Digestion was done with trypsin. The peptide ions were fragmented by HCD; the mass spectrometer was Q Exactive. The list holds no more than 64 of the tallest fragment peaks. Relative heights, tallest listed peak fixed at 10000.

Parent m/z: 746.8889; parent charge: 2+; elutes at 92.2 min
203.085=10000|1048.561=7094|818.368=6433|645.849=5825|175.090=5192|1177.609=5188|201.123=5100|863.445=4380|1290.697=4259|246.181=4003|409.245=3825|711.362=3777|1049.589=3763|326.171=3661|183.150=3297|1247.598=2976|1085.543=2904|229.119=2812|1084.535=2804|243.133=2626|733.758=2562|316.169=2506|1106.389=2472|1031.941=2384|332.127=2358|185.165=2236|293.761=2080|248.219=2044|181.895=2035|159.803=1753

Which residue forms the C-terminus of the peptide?
Lysine (K).

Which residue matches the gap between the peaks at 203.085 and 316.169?
Peak-to-peak difference 113.084; matches leucine or isoleucine (L/I), residue mass 113.084.

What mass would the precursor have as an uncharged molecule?
Subtract 1.00728 from the m/z and multiply the result by 2: 1491.763 Da.

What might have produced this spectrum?
AMIEGKDPLEYVK
Match confidence: confident

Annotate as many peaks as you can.
203.085 (b2) | 1048.561 (y9) | 645.849 (y11++) | 175.090 (a2) | 1177.609 (y10) | 863.445 (y7) | 1290.697 (y11) | 246.181 (y2) | 409.245 (y3) | 711.362 (y12++) | 326.171 (int. DPL) | 1247.598 (b11) | 1085.543 (b10 iso1) | 1084.535 (b10) | 243.133 (int. IE) | 316.169 (b3)